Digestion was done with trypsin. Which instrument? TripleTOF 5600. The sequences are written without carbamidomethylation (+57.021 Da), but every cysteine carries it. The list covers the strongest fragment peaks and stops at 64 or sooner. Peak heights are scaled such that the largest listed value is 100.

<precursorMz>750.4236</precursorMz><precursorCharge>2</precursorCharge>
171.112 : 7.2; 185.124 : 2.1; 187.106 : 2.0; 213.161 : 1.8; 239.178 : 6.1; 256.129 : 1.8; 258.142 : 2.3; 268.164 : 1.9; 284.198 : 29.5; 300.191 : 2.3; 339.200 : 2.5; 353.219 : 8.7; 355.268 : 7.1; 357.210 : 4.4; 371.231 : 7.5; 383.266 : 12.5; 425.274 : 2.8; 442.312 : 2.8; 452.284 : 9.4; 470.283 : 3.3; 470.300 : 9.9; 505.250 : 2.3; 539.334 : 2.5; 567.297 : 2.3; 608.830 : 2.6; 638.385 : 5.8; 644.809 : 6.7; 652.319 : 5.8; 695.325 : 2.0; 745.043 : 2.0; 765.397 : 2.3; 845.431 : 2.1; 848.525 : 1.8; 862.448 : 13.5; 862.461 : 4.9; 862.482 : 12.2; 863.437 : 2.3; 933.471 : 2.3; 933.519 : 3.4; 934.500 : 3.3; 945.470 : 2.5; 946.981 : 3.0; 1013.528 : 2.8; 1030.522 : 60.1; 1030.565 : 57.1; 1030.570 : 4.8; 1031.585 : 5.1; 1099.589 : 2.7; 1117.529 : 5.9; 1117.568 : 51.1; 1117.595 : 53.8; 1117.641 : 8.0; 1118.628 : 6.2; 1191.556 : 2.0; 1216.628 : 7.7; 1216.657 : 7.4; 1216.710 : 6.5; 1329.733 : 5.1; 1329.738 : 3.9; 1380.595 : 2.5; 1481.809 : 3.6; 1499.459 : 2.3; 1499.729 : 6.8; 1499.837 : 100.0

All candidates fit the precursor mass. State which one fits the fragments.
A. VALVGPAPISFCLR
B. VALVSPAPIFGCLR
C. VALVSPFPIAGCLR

Candidate B, VALVSPAPIFGCLR.

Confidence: firm
Peak identities:
b2+: 171.112
SPA internal: 256.129
b3+: 284.198
LVS internal: 300.191
a4+: 355.268
ALVS internal: 371.231
b4+: 383.266
b5-H2O+: 452.284
b5+: 470.300
y4+: 505.250
y11++: 608.830
b7+: 638.385
y5+: 652.319
y6+: 765.397
y7-NH3+: 845.431
b9+: 848.525
y7+: 862.461
y9-NH3+: 1013.528
y9+: 1030.565
y10-H2O+: 1099.589
y10+: 1117.595
y11+: 1216.657
y12+: 1329.733
precursor+: 1499.837